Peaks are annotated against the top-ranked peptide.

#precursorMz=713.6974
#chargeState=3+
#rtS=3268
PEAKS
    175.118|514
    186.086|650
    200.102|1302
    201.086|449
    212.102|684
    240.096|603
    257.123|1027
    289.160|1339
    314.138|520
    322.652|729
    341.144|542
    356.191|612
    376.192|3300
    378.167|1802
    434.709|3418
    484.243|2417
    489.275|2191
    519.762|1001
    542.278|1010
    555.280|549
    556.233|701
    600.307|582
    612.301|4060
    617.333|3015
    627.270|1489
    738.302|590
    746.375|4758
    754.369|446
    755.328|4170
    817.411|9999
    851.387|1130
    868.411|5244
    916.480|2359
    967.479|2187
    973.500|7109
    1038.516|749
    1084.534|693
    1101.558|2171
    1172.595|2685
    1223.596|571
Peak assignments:
y1	175.118
y2	289.160
y3	376.192
y4	489.275
y5	617.333
y6	746.375
y7	817.411
y8	916.480
y9	973.500
y10	1101.558
y11	1172.595
b2	212.102
b3	341.144
b5	556.233
b6	627.270
b7	755.328
b8	868.411
b9	967.479
b10	1038.516
b12	1223.596
y5-NH3	600.307
y10-NH3	1084.534
y10-H2O++	542.278
b7-NH3	738.302
b8-NH3	851.387
internal QG	186.086
internal QA	200.102
internal AE	201.086
internal AQG	257.123
internal VAQG	356.191
Assignment: NPESQAQLVAQGVAEQLSNR (probable); PNESQAQLVAQGVAEQLSNR (unlikely)
The peaks leave doubt about the order of one residue pair.
Molecular formula: C88H147N29O33 | Calculated mass: 2138.0716 Da | Intensity explained: 80% | From protein: Small ribosomal subunit protein uS3 (rpsC, A0QSD7) | Location: 107-126 | Order taken from the database: N1-P2, S4-Q5

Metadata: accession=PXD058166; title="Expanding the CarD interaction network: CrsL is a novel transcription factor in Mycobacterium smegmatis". Taxonomy: Mycolicibacterium smegmatis. Recorded for this sample: material: cells; genotype: CarD-FLAG; treatment: anhydrotetracycline induction; dose: 1 ng/mL anhydrotetracycline; time: stationary phase (24 h); medium: Middlebrook 7H9 with 0.2% glycerol and 0.05% Tween 80; extract: anti-FLAG immunoprecipitation eluate. Proteins were proteolysed with trypsin. Which instrument and fragmentation? Orbitrap Fusion Lumos and HCD.